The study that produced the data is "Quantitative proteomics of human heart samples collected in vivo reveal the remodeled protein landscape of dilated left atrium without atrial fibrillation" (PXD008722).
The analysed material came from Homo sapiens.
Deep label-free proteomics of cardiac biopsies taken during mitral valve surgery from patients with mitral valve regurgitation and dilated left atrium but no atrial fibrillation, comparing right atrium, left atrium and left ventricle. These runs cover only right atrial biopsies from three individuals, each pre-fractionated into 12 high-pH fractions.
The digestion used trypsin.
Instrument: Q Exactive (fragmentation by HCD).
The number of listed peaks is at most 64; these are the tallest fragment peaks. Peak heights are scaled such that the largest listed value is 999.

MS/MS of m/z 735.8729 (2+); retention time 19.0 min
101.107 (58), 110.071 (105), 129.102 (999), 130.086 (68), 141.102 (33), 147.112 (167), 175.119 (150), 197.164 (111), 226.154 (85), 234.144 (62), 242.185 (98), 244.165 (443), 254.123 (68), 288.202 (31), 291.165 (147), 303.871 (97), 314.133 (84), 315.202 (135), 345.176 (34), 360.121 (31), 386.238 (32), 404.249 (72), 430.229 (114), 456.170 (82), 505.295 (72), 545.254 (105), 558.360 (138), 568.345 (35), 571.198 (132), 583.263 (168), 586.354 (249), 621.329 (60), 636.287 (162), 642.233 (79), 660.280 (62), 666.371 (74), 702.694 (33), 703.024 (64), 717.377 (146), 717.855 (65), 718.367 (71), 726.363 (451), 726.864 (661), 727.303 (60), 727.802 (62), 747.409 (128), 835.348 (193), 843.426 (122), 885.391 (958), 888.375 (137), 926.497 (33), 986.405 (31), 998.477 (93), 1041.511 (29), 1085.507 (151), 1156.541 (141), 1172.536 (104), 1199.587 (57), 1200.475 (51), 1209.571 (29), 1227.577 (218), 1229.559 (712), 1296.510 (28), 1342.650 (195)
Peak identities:
m/z 101.107: a1
m/z 129.102: y1-H2O
m/z 130.086: y1-NH3
m/z 147.112: y1
m/z 226.154: y2-H2O
m/z 242.185: b2
m/z 244.165: y2
m/z 315.202: y3
m/z 345.176: IGSS internal
m/z 386.238: b4
m/z 430.229: y4
m/z 456.170: PQDD internal
m/z 545.254: y5
m/z 558.360: a6
m/z 568.345: b6-H2O
m/z 571.198: PQDDD internal
m/z 586.354: b6
m/z 642.233: PQDDDA internal
m/z 660.280: y6
m/z 726.864: parent-H2O^2+
m/z 885.391: y8
m/z 926.497: b9
m/z 998.477: y9
m/z 1041.511: b10
m/z 1085.507: y10
m/z 1156.541: b11
m/z 1172.536: y11
m/z 1199.587: a12
m/z 1209.571: b12-H2O
m/z 1227.577: b12
m/z 1229.559: y12
m/z 1342.650: y13
Peptide candidates: {"KIGSSLPQDDDAPK": "99%"}
Chemical formula: C62H103N17O24
Precursor error: -3.4 ppm
Matched intensity: 67%
Cleavages seen: 12 of 13
Protein's organism: Homo sapiens